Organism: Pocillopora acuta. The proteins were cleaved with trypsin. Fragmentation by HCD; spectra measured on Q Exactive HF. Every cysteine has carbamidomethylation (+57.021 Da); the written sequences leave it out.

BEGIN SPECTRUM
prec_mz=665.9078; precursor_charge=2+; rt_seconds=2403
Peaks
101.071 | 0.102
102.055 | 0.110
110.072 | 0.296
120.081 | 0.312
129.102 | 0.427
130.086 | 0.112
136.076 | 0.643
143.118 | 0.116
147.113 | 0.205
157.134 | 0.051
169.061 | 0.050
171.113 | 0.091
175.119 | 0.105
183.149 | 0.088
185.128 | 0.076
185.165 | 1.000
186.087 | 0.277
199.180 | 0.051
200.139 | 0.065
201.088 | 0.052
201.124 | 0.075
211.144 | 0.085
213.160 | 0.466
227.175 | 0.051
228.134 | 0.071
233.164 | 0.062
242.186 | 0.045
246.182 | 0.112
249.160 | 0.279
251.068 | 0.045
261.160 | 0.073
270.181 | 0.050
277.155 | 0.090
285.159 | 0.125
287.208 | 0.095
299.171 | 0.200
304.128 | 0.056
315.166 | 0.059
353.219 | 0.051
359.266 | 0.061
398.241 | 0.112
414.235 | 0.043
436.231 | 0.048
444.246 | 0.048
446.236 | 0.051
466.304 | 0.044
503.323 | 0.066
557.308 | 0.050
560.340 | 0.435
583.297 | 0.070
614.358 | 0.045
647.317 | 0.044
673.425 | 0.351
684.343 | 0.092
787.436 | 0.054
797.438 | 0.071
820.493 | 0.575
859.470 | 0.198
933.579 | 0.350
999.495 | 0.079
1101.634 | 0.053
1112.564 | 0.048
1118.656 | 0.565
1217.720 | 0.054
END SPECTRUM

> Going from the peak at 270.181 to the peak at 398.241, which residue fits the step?
gap=128.060; residue=glutamine (Q); residue mass=128.059

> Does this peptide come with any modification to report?
No.

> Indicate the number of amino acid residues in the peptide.
It contains 13 residues.

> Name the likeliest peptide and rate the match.
LVGQLFIGGSIVK (prob. 0.99)

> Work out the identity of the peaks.
185.165  a2
820.493  y8
1118.656  y11
213.160  b2
560.340  y6
129.102  y1-H2O
673.425  y7
933.579  y9
120.081  immonium F
186.087  internal GQ
147.113  y1
299.171  internal GQL
143.118  internal IG-CO
130.086  y1-NH3
246.182  y2
398.241  b4
101.071  immonium Q
171.113  internal IG
201.124  internal SI
261.160  internal LF
228.134  internal IGG
503.323  y5
233.164  internal LF-CO
359.266  y3
315.166  internal IGGS
1217.720  y12
1101.634  y11-NH3
270.181  b3
242.186  a3